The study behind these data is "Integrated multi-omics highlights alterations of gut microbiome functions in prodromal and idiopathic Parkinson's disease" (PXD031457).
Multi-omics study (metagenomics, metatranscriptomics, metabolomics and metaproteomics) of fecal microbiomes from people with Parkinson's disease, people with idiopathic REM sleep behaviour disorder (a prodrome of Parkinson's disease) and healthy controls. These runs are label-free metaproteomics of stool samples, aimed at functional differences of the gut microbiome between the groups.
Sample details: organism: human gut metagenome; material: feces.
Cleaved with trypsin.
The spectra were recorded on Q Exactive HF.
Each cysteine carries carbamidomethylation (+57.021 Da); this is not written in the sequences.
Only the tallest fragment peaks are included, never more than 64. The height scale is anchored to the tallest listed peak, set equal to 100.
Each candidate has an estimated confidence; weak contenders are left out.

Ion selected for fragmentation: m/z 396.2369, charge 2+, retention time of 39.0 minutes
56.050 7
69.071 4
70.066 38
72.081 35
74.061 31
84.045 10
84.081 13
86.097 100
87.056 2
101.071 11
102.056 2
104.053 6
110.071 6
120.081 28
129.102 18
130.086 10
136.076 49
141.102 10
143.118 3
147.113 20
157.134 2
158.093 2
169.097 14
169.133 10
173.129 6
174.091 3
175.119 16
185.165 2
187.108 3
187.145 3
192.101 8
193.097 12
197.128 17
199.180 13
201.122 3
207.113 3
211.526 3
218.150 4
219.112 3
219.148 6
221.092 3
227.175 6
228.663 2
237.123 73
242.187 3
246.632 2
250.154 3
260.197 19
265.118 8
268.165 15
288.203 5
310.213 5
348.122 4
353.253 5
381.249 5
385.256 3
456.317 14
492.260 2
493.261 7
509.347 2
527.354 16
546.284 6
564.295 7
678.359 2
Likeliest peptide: TYAPVIK
Probability: 0.90
PTMs: none | Formula: C38H62N8O10 | Monoisotopic mass: 790.4589 Da | Precursor error: +0.5 ppm | Residues the ladder does not order: T1-Y2, P4-V5
Peak labels: 147.113 is y(1) +K; 260.197 is y(2) +I; 456.317 is y(4) +PV; 228.663 is y(4)(2+); 527.354 is y(5) +A; 265.118 is b(2) +TY; 129.102 is y(1)-H2O; 130.086 is y(1)-NH3; 242.187 is y(2)-H2O; 74.061 is a(1); 237.123 is a(2); 141.102 is int(AP-CO); 169.097 is int(AP); 169.133 is int(PV-CO); 197.128 is int(PV); 268.165 is int(APV); 310.213 is int(PVI); 381.249 is int(APVI); 70.066 is imm P; 72.081 is imm V; 84.081 is imm K-NH3; 86.097 is imm L/I; 136.076 is imm Y